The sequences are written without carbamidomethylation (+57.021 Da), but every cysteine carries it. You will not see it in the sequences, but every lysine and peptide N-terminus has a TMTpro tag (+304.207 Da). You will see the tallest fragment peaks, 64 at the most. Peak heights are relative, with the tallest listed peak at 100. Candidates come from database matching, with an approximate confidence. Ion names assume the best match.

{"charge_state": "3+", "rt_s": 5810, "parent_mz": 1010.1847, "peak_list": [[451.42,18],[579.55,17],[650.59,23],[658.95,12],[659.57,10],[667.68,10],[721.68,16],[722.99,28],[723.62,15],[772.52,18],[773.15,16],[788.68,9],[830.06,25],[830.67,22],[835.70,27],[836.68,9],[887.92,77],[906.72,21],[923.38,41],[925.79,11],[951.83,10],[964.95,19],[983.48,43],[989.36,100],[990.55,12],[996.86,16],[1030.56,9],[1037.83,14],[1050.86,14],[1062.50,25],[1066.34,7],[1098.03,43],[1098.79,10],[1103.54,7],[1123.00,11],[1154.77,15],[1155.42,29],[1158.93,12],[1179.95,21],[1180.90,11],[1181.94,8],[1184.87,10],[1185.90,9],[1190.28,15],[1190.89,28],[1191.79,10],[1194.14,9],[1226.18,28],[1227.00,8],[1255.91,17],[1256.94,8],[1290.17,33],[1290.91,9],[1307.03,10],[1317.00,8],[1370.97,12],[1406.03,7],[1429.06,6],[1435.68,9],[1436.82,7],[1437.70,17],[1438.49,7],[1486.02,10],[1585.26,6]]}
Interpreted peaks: 451.42 y1 | 579.55 y2 | 650.59 y3 | 658.95 b8(2+) | 659.57 b3 | 721.68 y4 | 722.99 b9(2+) | 772.52 b10(2+) | 788.68 b4 | 830.06 b11(2+) | 835.70 y5 | 836.68 y5 iso1 | 887.92 b12(2+) | 906.72 y6 | 923.38 b13(2+) | 925.79 y14(2+) | 951.83 b5 | 996.86 b14(2+) | 1037.83 y7 | 1050.86 b6 | 1062.50 b15(2+) | 1154.77 b17(2+) | 1179.95 b7 | 1180.90 b7 iso1 | 1184.87 y8 | 1190.28 b18(2+) | 1255.91 y9 | 1256.94 y9 iso1 | 1317.00 b8 | 1370.97 y10 | 1486.02 y11
First choice: ILQEYVEHQVDDAM[Oxidation]MANAAQK
Assignment confidence: 0.85
Close rivals: ILQEYVEHQVDDAMM[Oxidation]ANAAQK (confidence 0.10)
Molecular formula: C118[13C]14H212N30[15N]4O42S2; Monoisotopic mass: 3027.5291 Da; Precursor mass error: +1.1 ppm; Bond coverage: 18 of 20; Species: Homo sapiens; Measured neutral mass: 3027.532 Da

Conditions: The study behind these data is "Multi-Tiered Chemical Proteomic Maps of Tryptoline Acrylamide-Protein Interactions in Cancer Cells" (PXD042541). The sample under study is from Homo sapiens. Recorded for this sample: strain: Ramos; material: cells. Enzyme used for proteolysis: trypsin. For these spectra the fragmentation method was CID. MS2 resolution: low (0.5 m/z tolerance).